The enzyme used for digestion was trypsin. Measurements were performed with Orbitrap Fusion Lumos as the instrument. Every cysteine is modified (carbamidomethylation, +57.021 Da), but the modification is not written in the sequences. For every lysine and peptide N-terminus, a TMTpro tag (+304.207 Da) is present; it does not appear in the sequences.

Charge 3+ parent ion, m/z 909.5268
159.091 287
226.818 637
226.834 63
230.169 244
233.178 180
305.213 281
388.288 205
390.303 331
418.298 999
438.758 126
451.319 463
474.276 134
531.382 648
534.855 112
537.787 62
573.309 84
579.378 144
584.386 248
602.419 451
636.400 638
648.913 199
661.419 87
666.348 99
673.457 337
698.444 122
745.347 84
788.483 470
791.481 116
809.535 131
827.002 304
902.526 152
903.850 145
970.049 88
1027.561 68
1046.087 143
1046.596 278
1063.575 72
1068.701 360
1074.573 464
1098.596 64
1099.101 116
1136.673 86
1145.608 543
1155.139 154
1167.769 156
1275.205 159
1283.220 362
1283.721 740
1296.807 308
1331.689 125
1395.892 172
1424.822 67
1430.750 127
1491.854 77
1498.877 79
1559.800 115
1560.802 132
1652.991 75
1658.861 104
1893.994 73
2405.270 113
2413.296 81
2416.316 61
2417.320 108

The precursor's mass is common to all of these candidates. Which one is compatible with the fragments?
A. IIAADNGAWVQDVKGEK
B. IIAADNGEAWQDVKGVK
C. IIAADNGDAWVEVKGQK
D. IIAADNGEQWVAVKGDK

C fits best.

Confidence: 0.99
Peak assignments:
159.091 imm(W)
305.213 tag ion
390.303 a1
418.298 b1
451.319 y1
531.382 b2
534.855 y4^2
579.378 y2
584.386 y5^2
602.419 b3
636.400 y3
648.913 y6^2
661.419 int. EVK
673.457 b4
698.444 y7^2
788.483 b5
791.481 y8^2
827.002 y9^2
902.526 b6
903.850 prec-NH3^3
970.049 y12^2
1027.561 y13^2
1046.087 b14^2
1046.596 b14^2 M+1
1068.701 y4
1074.573 b8
1098.596 y15^2
1099.101 y15^2 M+1
1145.608 b9
1155.139 y16^2
1167.769 y5
1296.807 y6
1331.689 b10
1395.892 y7
1430.750 b11
1559.800 b12
1560.802 b12 M+1
1652.991 y9
1658.861 b13